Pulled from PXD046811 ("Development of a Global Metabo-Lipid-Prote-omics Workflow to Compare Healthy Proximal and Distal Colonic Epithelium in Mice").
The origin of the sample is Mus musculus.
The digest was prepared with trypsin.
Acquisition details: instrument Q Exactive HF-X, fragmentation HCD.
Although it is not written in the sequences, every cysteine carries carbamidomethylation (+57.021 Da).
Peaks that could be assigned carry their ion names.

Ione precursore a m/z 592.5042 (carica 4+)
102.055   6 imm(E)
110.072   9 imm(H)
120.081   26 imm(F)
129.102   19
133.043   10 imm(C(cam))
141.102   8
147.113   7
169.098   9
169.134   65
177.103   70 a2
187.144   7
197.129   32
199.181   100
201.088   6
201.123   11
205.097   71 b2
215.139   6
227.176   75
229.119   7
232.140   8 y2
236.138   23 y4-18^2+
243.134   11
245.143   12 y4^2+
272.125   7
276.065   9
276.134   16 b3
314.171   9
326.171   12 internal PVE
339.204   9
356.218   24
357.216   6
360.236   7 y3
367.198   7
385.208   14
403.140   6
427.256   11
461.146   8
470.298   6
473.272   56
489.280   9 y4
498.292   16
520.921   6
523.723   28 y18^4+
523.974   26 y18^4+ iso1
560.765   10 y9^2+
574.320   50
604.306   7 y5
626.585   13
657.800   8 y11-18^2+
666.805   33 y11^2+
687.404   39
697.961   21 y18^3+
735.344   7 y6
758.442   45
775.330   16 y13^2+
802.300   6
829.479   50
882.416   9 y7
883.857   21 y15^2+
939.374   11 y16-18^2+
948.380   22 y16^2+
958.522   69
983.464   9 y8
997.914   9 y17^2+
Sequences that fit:
#1 GFAPVEGCGCPDHTFMDEKGR (prob. 99%)
PTMs: only the fixed ones | Chemical formula: C99H147N29O33S3 | Theoretical neutral mass: 2365.9878 Da | Intensity explained: 38% | Cleavages seen: 15 of 20 | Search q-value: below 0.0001 | Protein match: Mucin-2 (Muc2, Q80Z19) | Position in protein: 689-709 | Observed mass: 2365.988 Da | Order not shown by the fragments: G1-F2, G7-C8, G9-C10, P11-D12, G20-R21
Another precursor seems to contribute: LLEAAITPQTK (2+), giving 147.113 y1 | 227.176 b2 | 356.218 b3 | 427.256 b4 | 473.272 y4 | 498.292 b5 | 574.320 y5 | 687.404 y6 | 758.442 y7 | 829.479 y8 | 958.522 y9